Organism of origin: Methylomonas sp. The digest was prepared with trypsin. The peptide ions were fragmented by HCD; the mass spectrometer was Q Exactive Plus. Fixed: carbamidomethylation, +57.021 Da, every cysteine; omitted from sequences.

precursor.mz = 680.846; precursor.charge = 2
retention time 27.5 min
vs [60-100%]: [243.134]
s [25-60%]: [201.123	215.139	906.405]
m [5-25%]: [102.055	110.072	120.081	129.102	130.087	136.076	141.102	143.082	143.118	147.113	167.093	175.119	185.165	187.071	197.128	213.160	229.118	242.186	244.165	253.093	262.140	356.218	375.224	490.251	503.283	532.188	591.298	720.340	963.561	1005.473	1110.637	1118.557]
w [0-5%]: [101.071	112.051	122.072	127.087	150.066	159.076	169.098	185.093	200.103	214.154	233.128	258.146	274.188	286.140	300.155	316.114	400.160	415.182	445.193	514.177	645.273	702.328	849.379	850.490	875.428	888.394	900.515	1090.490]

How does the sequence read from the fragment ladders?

Precursor neutral mass is 1359.677 Da (m/z 680.846, charge state 2+).

Stepping through the y ions from the C-terminus, beginning from water plus a proton (19.018):
y1 147.113: +128.095 = K
y2 262.140: +115.027 = D
y3 375.224: +113.084 = L/I
y4 490.251: +115.027 = D
y5 591.298: +101.047 = T
y6 720.340: +129.042 = E
y7 849.379: +129.039 = E
y8 906.405: +57.026 = G
y9 1005.473: +99.068 = V
y10 1118.557: +113.084 = L/I
Whole peptide (MH+) minus the last y ion: 242.13 = a gap, perhaps E + L/I, or K + N

b series (read from the N-terminus; start 1.007, a proton):
b2 243.134: +242.127 = a gap, perhaps E + L/I, or K + N
b3 356.218: +113.084 = L/I

What the steps support is [gap 242.127]LVGEETDLDK; they leave the rest open. L is written for L/I.

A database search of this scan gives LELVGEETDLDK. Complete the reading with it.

242.127 = LE (calculated 242.127)
Calculated mass 1359.677 Da; observed 1359.677 Da.

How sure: confident, 99%
Fragment annotation:
- imm E, 102.055
- y1-H2O+, 129.102
- y1-NH3+, 130.087
- y1+, 147.113
- int. GE-CO, 159.076
- int. LV-CO, 185.165
- int. GE, 187.071
- int. DL-CO, 201.123
- int. LV, 213.160
- a2+, 215.139
- int. DL, 229.118
- b2+, 243.134
- y2+, 262.140
- int. VGE, 286.140
- int. GEE, 316.114
- b3+, 356.218
- y3+, 375.224
- int. VGEE, 415.182
- y8-NH3++, 445.193
- y4+, 490.251
- y5+, 591.298
- y6-H2O+, 702.328
- y6+, 720.340
- y7+, 849.379
- y8-H2O+, 888.394
- y8+, 906.405
- y9+, 1005.473
- y10+, 1118.557